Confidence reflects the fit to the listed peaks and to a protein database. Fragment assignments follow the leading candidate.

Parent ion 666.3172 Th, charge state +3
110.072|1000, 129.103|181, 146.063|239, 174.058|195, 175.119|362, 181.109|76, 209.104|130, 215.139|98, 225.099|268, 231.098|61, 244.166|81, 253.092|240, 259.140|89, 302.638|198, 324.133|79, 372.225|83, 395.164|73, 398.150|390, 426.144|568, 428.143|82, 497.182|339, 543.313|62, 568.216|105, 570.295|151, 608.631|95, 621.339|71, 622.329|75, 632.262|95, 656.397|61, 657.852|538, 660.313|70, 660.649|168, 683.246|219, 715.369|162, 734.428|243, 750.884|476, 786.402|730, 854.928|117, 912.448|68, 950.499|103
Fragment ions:
175.119: y1 +R
621.339: y5
734.428: y6 +L
950.499: y8 +TD
622.329: y10++ +HR
657.852: y11++ +A
715.369: y12++ +D
750.884: y13++ +A
786.402: y14++ +A
854.928: y15++ +H
912.448: y16++ +D
608.631: y16+++
174.058: b1 +[Acetyl]-M
426.144: b3 +DH
497.182: b4 +A
568.216: b5 +A
683.246: b6 +D
632.262: b11++
259.140: y2-NH3
372.225: y3-NH3
146.063: a1
398.150: a3
660.313: parent-H2O+++
181.109: HA-CO internal
209.104: HA internal
215.139: TI internal
225.099: DH-CO internal
253.092: DH internal
324.133: DHA internal
110.072: immonium H
What it could be:
  [Acetyl]-MDHAADAHRTDLMTITR, near certain, 99%
PTMs: acetylation on the N-terminus
Formula: C81H133N27O28S2
Monoisotopic mass: 1995.9255 Da
Error: +2.1 ppm
Explained intensity: 87%
Protein's organism: Brachypodium distachyon
Residues the ladder does not order: H8-R9, T10-D11, M13-T16

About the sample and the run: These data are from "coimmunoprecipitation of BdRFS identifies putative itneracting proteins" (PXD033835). Taxonomy: Brachypodium distachyon. Digestion protease: trypsin. Which instrument and fragmentation? Q Exactive HF and HCD.